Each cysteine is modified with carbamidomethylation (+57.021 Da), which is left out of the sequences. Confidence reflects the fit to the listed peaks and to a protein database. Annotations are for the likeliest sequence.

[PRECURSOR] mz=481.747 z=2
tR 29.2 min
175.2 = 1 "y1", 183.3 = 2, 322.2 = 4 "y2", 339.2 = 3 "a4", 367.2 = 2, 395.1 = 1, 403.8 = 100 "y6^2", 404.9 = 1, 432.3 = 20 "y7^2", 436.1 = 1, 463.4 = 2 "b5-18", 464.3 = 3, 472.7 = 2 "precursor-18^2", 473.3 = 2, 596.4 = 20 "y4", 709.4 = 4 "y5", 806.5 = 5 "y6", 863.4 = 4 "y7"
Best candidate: VGPINCFR (0.99)
Molecular formula: C42H67N13O11S | Theoretical neutral mass: 961.4804 Da | Bonds covered: 6 of 7 | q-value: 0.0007 | Observed mass: 961.479 Da | Termini: one end was not made by the enzyme | Order not fixed by the main ion series: N5-C6

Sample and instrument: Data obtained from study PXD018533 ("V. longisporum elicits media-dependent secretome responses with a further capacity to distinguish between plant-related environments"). The biological material was derived from Verticillium longisporum. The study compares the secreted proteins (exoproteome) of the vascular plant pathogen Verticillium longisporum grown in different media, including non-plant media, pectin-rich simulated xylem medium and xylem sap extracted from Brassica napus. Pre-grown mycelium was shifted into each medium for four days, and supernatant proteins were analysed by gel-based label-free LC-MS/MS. The sample: strain: Vl43; material: culture supernatant (exoproteome); medium: simulated xylem medium; time: 4 days in test medium after 4 days pre-culture. The protease here was trypsin. Precursors were fragmented using CID; instrument: LTQ Orbitrap Velos. Fragment m/z values are accurate only to about 0.5.